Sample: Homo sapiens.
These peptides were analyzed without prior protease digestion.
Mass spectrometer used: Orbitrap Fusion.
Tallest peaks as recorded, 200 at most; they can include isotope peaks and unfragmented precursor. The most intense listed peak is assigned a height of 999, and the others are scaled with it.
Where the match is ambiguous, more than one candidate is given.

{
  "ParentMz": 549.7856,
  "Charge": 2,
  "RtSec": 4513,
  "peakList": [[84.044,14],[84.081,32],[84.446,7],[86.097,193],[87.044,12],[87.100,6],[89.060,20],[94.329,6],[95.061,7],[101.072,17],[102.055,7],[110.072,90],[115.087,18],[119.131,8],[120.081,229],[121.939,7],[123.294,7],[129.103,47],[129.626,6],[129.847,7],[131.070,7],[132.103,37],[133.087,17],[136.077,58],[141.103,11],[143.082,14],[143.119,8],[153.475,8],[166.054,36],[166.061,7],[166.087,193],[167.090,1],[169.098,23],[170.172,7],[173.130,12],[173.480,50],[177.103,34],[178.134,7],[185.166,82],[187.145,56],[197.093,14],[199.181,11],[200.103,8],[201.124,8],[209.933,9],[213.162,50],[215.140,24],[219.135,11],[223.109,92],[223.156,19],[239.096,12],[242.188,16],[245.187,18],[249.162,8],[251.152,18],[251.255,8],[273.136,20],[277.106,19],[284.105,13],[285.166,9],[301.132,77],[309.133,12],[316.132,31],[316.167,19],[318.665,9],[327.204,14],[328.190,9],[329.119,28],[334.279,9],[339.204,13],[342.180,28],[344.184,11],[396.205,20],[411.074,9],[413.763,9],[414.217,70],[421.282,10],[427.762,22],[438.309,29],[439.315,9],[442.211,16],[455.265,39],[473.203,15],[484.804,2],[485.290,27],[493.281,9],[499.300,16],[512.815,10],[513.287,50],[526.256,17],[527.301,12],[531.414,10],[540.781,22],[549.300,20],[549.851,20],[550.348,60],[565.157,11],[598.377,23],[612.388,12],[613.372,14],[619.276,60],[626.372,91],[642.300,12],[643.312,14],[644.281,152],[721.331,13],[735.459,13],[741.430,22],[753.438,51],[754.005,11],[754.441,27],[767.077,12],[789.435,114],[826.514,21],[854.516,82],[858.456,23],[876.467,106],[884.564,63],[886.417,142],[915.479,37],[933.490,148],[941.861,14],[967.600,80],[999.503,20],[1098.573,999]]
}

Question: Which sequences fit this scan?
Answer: VLYHLYSGF [very strong]

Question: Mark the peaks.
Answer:
- imm. L/I, 86.097
- imm. L/I isotope, 87.100
- imm. H, 110.072
- imm. F, 120.081
- imm. Y, 136.077
- y1, 166.087
- y1 isotope, 167.090
- a2, 185.166
- b2, 213.162
- y2, 223.109
- LYH internal, 414.217
- y4, 473.203
- a4, 485.290
- b4, 513.287
- LYHL internal, 527.301
- parent-18^2+, 540.781
- a5, 598.377
- b5, 626.372
- b6, 789.435
- b7-18, 858.456
- b7, 876.467
- y7, 886.417
- b8-18, 915.479
- b8, 933.490
- y8, 999.503
- parent, 1098.573

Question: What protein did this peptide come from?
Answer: Golgi-resident adenosine 3',5'-bisphosphate 3'-phosphatase (BPNT2, Q9NX62), residues 23 to 31.

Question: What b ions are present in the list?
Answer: b2, b4, b5, b6, b7 and b8.

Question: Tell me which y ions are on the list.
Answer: y1, y2, y4, y7 and y8.